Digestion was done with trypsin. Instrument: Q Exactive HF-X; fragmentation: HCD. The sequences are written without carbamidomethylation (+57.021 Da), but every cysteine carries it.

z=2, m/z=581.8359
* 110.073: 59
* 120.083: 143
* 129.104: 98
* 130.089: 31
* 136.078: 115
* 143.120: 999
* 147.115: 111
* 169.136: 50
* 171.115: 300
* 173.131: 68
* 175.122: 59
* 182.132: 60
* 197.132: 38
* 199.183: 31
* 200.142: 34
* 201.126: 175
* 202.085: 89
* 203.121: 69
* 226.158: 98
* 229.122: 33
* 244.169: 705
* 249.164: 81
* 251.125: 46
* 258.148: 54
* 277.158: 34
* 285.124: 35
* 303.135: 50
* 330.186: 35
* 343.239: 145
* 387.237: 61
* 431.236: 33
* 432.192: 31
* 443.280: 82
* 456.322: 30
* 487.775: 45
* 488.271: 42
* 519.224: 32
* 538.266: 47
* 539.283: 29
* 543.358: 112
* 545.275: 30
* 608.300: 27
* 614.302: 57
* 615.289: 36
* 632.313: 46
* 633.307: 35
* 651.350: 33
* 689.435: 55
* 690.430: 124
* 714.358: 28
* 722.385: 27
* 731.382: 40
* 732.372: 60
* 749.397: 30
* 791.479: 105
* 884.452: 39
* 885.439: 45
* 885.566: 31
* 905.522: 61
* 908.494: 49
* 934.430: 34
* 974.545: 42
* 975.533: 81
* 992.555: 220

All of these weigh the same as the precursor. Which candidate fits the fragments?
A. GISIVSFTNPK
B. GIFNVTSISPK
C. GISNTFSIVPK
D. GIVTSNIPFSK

Choice C (GISNTFSIVPK). Matched b and y ions: 6 for A, 4 for B, 11 for C and 3 for D.

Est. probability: 99%
Annotated peaks: 143.120 is a2; 244.169 is y2; 171.115 is b2; 992.555 is y9; 201.126 is IS internal; 343.239 is y3; 120.083 is Imm-F; 690.430 is y6; 543.358 is y5; 147.115 is y1; 791.479 is y7; 226.158 is y2-18; 129.104 is y1-18; 202.085 is SN internal; 975.533 is y9-17; 173.131 is IS-28 internal; 905.522 is y8; 387.237 is y7-18(2+); 258.148 is b3; 303.135 is SNT internal; 169.136 is VP-28 internal; 487.775 is y9-18(2+); 974.545 is y9-18; 488.271 is y9-17(2+); 197.132 is VP internal; 285.124 is SNT-18 internal; 130.089 is y1-17; 456.322 is y4